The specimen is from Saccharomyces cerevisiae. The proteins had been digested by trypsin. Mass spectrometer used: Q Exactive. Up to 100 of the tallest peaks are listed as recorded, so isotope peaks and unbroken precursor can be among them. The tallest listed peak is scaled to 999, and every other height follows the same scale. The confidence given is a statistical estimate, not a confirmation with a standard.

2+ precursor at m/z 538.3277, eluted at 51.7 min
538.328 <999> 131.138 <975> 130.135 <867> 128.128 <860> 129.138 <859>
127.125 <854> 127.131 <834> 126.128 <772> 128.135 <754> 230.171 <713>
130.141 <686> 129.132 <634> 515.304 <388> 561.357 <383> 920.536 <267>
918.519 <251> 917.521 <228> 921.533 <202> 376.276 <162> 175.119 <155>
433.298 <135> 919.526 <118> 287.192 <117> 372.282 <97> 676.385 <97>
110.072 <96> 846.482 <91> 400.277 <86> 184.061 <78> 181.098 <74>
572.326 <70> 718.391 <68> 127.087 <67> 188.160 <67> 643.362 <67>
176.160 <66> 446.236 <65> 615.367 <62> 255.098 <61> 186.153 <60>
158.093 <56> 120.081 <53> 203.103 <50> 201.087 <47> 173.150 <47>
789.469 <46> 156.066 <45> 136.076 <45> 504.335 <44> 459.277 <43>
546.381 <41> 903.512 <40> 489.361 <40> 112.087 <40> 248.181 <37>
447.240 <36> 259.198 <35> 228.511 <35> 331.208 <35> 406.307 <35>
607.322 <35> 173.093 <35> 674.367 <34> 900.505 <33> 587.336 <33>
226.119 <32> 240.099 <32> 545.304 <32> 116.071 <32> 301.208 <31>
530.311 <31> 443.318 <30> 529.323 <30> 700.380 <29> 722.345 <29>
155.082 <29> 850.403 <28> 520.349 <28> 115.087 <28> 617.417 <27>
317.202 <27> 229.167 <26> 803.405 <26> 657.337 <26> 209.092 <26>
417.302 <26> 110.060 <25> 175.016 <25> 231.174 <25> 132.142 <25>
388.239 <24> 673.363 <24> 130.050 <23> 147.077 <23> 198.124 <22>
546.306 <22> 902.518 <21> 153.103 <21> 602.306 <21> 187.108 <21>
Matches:
1. (tmt)-GLDGAGK(tmt) (confident)
Modified residues: a TMT 6/10/11-plex tag on the N-terminus and a TMT 6/10/11-plex tag on K7; Matched intensity: 76%; Observed mass: 1074.641 Da; Termini: one end was not made by the enzyme; Residues the ladder does not order: none
Annotated peaks: 126.128 reporter ion, 127.125 reporter ion, 127.131 reporter ion, 128.128 reporter ion, 128.135 reporter ion, 129.132 reporter ion, 129.138 reporter ion, 130.135 reporter ion, 130.141 reporter ion, 131.138 reporter ion, 132.142 reporter ion iso1, 230.171 whole tag, 231.174 whole tag iso1, 259.198 a1, 287.192 b1, 372.282 a2, 376.276 y1, 400.277 b2, 433.298 y2, 504.335 y3, 515.304 b3, 529.323 parent-H2O^2, 538.328 parent^2, 561.357 y4, 572.326 b4, 615.367 a5, 643.362 b5, 676.385 y5, 700.380 b6, 789.469 y6